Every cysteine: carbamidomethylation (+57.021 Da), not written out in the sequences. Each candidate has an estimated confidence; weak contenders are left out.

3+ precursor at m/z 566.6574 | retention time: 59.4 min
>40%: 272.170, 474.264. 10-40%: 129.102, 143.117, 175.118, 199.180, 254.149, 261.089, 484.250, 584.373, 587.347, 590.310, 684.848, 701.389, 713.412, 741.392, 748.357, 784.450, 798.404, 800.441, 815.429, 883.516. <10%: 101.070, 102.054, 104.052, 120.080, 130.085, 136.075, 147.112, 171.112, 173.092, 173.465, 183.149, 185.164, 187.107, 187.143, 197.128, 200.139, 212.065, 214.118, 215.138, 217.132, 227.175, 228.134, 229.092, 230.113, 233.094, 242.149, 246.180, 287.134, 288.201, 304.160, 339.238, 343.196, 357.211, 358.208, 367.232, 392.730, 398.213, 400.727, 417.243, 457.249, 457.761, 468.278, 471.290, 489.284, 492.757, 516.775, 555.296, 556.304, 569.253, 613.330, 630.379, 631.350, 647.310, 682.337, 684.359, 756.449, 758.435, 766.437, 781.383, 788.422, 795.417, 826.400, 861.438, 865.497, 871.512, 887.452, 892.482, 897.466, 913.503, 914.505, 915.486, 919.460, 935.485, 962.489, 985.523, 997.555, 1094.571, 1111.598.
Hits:
  KTQLIEAVNNIGLER - 99%
Mods: none | Elemental formula: C73H128N22O24 | Precursor mass error: +1.9 ppm | Matched intensity: 50% | Bonds covered: 12 of 14 | From protein: Collagen alpha-6(VI) chain (H4Q32_017381, A0ABQ8LZM1) | Location: 1876-1890 | Precursor neutral mass: 1696.950 Da | Stretches of unproven order: K1-Q3
Interpreted peaks: 474.26 [y4] | 784.45 [b7] | 815.43 [y7] | 587.35 [y5] | 175.12 [y1] | 701.39 [y6] | 199.18 [internal LI-CO] | 798.40 [y7-NH3] | 713.41 [b6] | 143.12 [internal AV-CO] | 883.52 [b8] | 584.37 [b5] | 471.29 [b4] | 1111.60 [b10] | 171.11 [internal AV] | 997.56 [b9] | 229.09 [internal NN] | 417.24 [y3] | 914.51 [y8] | 1094.57 [b10-NH3] | 304.16 [y2] | 343.20 [internal TQL] | 357.21 [b6^2+] | 766.44 [b7-H2O] | 556.30 [b10^2+] | 287.13 [y2-NH3] | 227.18 [internal LI] | 684.36 [y6-NH3] | 242.15 [internal QL] | 214.12 [internal VN] | 230.11 [internal TQ] | 102.05 [imm(E)] | 200.14 [internal NI-CO] | 392.73 [b7^2+] | 897.47 [y8-NH3] | 358.21 [b3] | 985.52 [y9] | 101.07 [imm(Q)] | 228.13 [internal NI] | 865.50 [b8-H2O]

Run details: Species sampled: Labeo rohita. The peptides come from proteins digested with trypsin. The spectra come from Orbitrap Fusion, and fragmentation was by HCD.